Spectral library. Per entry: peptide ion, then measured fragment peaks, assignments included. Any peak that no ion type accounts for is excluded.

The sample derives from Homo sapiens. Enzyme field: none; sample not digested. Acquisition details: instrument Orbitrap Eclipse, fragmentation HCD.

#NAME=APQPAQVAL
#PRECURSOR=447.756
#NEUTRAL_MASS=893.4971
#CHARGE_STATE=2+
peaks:
101.0707 22 immonium Q; 132.1017 67 y1; 141.1021 9 a2
169.0971 10 b2; 203.1389 39 y2; 297.1559 83 b3
394.2091 20 b4; 396.2248 23 internal PAQV; 437.2521 6 a5
465.2465 38 b5; 467.2622 23 internal PAQVA; 522.2692 9 internal PQPAQ
565.3127 6 a6; 576.2789 8 b6-NH3; 593.3051 100 b6
621.3359 6 internal PQPAQV; 664.3785 13 a7; 675.3475 9 b7-NH3
692.3732 42 b7; 709.3894 9 y7-NH3; 763.4113 7 b8
$$$$
Reliability: 0.99

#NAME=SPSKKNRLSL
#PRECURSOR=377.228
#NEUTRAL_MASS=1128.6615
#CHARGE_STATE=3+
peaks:
132.1020 22 y1; 157.0972 61 a2; 185.0923 21 b2
198.1239 6 internal SK-H2O; 201.1233 6 y2-H2O; 216.1345 31 internal SK
219.1340 15 y2; 257.1977 5 internal KK; 313.1880 6 internal PSK
348.2177 65 y9³⁺; 365.7328 11 y6²⁺; 421.2673 8 y7-NH3²⁺
429.7805 24 y7²⁺; 447.2691 12 b8-H2O²⁺; 456.2764 19 b8²⁺
464.2907 12 y8-H2O²⁺; 473.2965 99 y8²⁺; 488.3192 10 y4
490.7848 6 b9-H2O²⁺; 499.7927 4 b9²⁺; 521.8229 39 y9²⁺
602.3627 59 y5; 713.4301 6 y6-NH3; 730.4578 100 y6
858.5520 17 y7; 945.5835 31 y8
$$$$
Reliability: 0.99

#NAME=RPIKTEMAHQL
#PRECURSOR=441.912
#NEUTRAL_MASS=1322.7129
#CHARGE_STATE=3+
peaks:
101.0709 22 immonium Q; 132.1019 21 y1; 237.1352 10 b2-NH3
242.1502 47 y2-H2O; 243.1344 39 y2-NH3; 254.1617 41 b2
260.1610 14 y2; 289.6934 11 b5-H2O²⁺; 298.6981 18 b5²⁺
339.2511 22 a3; 340.1450 16 internal MAH; 349.2357 12 b3-H2O
367.2462 52 b3; 397.2208 16 y3; 436.2356 17 prec-NH3³⁺
451.2318 13 y4-NH3; 468.2036 10 internal MAHQ; 468.2574 10 y4
478.3159 16 b4-NH3; 495.3418 65 b4; 523.7836 18 b9-H2O²⁺
532.7889 100 b9²⁺; 582.2731 21 y5-NH3; 599.2985 16 y5
711.3137 15 y6-NH3; 728.3395 11 y6; 899.5141 16 a8
927.5099 21 b8
$$$$
Reliability: 0.99